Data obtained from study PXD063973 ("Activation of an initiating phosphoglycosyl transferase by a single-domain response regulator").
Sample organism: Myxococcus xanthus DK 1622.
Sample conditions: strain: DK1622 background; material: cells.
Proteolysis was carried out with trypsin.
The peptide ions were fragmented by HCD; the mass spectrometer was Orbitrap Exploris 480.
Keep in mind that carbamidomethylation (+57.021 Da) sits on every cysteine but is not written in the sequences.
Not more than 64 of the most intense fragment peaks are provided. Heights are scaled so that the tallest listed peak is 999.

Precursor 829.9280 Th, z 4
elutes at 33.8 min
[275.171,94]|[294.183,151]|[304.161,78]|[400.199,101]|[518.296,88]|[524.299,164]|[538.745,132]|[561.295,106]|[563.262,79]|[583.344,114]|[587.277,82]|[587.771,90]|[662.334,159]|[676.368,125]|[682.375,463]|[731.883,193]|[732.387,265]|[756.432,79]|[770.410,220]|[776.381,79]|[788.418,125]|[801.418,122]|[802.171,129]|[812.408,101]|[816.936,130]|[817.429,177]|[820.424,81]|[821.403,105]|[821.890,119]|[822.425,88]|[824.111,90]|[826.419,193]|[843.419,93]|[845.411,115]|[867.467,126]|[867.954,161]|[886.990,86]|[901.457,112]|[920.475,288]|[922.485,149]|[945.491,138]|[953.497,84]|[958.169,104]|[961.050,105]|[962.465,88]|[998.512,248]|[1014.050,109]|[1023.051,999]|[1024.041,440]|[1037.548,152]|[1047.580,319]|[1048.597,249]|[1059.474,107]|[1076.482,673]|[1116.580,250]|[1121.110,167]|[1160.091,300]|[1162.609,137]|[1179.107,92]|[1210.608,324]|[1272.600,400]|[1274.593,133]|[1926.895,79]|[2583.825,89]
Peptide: YVHYVNNADPVPTLTGLGGSVDPTAFLKDAGK (90%)
Modified residues: none | Calculated mass: 3315.6776 Da | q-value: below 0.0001 | Species: Myxococcus xanthus | Neutral mass: 3315.683 Da | Order not shown by the fragments: Y1-H3, N7-D9, P12-L14, G18-V21, P23-L27, K28-D29, A30-K32
Peak labels: 275.171 -> y3; 294.183 -> int. PVP; 400.199 -> b3; 518.296 -> y5; 524.299 -> y10²⁺; 538.745 -> b9²⁺; 563.262 -> b4; 583.344 -> int. PTLTGL; 587.277 -> b10²⁺; 662.334 -> b5; 682.375 -> y21³⁺; 731.883 -> y15²⁺; 732.387 -> y15²⁺ 13C; 776.381 -> b6; 788.418 -> y16²⁺; 816.936 -> y17²⁺; 867.467 -> y18²⁺; 1014.050 -> y21-H2O²⁺; 1023.051 -> y21²⁺; 1047.580 -> y10; 1059.474 -> b9-NH3; 1076.482 -> b9; 1121.110 -> y23²⁺; 1162.609 -> y11; 1272.600 -> b11